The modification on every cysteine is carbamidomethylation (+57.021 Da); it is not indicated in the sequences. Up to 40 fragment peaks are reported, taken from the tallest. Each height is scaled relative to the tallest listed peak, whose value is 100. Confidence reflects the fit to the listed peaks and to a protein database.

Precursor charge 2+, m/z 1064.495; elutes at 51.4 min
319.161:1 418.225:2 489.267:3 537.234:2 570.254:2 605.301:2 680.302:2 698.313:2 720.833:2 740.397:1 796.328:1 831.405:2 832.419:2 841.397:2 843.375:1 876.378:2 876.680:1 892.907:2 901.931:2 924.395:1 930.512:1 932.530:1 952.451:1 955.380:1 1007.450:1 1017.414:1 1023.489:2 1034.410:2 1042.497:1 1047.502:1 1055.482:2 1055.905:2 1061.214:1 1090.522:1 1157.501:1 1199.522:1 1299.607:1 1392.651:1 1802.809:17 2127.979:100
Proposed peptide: EPVPM[Oxidation]QDQEQVLNDAVDGK (prob. 90%)
Calculated monoisotopic mass: 2126.9790 Da; Matched intensity: 78%; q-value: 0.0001; From protein: Ras GTPase-activating protein 1 (RASA1, P09851); Taxon: Bos taurus
Annotated peaks:
* 319.161 = y3
* 418.225 = y4
* 489.267 = y5
* 570.254 = b5
* 680.302 = b6-H2O
* 698.313 = b6
* 796.328 = b7-NH3
* 831.405 = y8
* 892.907 = y16-H2O++
* 901.931 = y16++
* 1055.482 = precursor-H2O++
* 1392.651 = b12-H2O
* 1802.809 = y16
* 2127.979 = precursor

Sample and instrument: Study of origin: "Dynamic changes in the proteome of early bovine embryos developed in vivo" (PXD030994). Sample origin: Bos taurus. Experimental condition: strain: Holstein (donor dams); material: pooled embryos; setting: developed in vivo; time: 8-12 cell stage. Digestion enzyme: trypsin. Instrument for these spectra: timsTOF Pro.